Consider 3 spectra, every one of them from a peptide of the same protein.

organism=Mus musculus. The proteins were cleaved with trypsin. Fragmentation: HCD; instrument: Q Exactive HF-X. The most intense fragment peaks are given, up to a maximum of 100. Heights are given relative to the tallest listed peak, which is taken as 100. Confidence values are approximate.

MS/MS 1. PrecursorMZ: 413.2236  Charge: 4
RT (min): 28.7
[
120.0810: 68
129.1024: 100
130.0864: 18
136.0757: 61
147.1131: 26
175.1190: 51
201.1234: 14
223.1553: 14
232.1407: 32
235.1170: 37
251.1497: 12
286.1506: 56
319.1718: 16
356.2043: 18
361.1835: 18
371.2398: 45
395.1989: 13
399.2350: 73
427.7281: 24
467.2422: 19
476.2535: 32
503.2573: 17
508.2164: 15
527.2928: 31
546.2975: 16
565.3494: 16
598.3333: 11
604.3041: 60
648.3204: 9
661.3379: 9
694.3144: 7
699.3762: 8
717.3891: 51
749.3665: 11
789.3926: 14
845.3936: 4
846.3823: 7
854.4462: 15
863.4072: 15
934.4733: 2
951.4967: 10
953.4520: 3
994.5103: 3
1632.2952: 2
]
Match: REIAGATPHITAAEGR
ID confidence: confident
Alternative assignments: nothing close
Peak annotations:
y1	175.12
int(HI-CO)	223.16
y2	232.14
int(PH)	235.12
int(HI)	251.15
b2	286.15
y3	361.18
a3	371.24
b3	399.24
y8²⁺	427.73
y9²⁺	476.25
y5	503.26
b5	527.29
b6	598.33
y6	604.30
b7	699.38
y7	717.39
y8	854.45
y9-NH3	934.47
y9	951.50

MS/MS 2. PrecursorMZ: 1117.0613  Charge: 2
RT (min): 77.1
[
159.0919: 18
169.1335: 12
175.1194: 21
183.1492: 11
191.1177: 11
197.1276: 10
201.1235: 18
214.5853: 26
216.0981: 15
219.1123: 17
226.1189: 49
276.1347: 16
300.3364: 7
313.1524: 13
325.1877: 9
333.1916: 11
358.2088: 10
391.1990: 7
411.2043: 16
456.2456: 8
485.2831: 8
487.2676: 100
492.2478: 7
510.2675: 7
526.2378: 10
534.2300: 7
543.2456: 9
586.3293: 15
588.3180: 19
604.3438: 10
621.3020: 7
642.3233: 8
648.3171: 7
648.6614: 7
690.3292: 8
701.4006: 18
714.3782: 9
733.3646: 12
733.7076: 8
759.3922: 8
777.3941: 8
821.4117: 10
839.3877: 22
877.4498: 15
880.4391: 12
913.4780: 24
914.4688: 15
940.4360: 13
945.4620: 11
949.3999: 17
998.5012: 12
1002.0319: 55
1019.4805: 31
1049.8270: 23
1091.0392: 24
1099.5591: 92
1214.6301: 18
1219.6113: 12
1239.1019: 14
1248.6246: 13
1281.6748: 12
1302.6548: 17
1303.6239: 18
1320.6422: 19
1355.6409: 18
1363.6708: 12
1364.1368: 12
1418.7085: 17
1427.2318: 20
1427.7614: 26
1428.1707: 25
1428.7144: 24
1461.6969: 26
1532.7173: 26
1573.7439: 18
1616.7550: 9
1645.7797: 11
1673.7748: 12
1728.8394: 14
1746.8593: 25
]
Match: DDFRKELDSITPDITPGWK
ID confidence: confident
Alternative assignments: nothing close
Peak annotations:
imm(W)	159.09
y2	333.19
y4	487.27
b4	534.23
y5	588.32
y6	701.40
y14-H2O²⁺	777.39
y8	913.48
y17²⁺	1002.03
b8	1019.48
y11	1214.63
b10	1219.61
b11-H2O	1302.65
b11-NH3	1303.62
b11	1320.64
b13	1532.72
b14	1645.78
b15-H2O	1728.84
b15	1746.86

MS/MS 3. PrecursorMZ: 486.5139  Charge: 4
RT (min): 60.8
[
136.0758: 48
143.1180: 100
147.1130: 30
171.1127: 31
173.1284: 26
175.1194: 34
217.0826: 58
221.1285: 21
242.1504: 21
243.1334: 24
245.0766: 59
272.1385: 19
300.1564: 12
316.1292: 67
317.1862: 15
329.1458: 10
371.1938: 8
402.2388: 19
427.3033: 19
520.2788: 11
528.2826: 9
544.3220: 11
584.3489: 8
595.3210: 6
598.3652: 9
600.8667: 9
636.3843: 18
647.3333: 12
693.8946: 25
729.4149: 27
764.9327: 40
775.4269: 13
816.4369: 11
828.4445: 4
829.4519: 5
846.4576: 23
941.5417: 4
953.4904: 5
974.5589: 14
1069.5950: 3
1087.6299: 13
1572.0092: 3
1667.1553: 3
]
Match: AVDEAADALLKAKEELEK
ID confidence: confident
Alternative assignments: nothing close
Peak annotations:
a2	143.12
y1	147.11
b2	171.11
int(DE-CO)	217.08
int(EL)	243.13
int(DE)	245.08
int(DAL)	300.16
int(AADA)	329.15
int(ADAL)	371.19
y9²⁺	544.32
y10²⁺	600.87
y11²⁺	636.38
y5	647.33
y12²⁺	693.89
y13²⁺	729.41
y14²⁺	764.93
y6	775.43
y7-H2O	828.44
y15²⁺	829.45
y7	846.46
y8	974.56
y9	1087.63

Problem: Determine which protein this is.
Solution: MICOS complex subunit Mic60 (Immt, Q8CAQ8).

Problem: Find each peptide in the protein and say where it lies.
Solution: AVDEAADALLKAKEELEK (286-303), REIAGATPHITAAEGR (314-329), DDFRKELDSITPDITPGWK (366-384).

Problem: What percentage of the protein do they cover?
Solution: Of the 757 residues in the protein, the peptides cover 53, or 7%.